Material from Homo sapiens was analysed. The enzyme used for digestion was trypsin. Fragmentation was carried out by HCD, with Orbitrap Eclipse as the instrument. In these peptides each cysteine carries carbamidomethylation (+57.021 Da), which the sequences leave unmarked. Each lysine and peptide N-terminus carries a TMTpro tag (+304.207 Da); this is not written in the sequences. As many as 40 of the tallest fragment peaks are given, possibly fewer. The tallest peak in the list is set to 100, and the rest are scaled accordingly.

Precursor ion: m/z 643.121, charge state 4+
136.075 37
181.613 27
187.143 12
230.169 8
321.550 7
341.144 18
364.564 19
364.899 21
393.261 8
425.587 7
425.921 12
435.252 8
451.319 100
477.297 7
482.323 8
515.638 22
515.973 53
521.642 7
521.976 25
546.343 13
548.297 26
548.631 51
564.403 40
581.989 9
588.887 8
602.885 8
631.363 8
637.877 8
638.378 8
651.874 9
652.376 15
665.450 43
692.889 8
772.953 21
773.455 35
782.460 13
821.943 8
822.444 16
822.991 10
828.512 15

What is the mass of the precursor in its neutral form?
Using (m/z − 1.00728) × 4, the mass is 2568.455 Da.

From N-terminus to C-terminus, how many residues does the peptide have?
A total of 13 residues.

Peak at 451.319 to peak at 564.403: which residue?
The step is 113.084; leucine or isoleucine (L/I) has residue mass 113.084 and matches it.

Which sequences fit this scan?
RKS[Phospho]ELPQDVYTIK
Chance of being right: 0.99

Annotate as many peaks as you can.
| m/z | ion |
|---|---|
| 451.32 | y1+ |
| 564.40 | y2+ |
| 665.45 | y3+ |
| 828.51 | y4+ |
| 651.87 | b5++ |
| 821.94 | b8++ |
| 548.30 | b8+++ |
| 546.34 | b4-H3PO4++ |
| 602.89 | b5-H3PO4++ |
| 772.95 | b8-H3PO4++ |
| 341.14 | PQD internal |
| 136.08 | immonium Y |
| 548.63 | b8+++ 13C |
| 652.38 | b5++ 13C |
| 773.46 | b8-H3PO4++ 13C |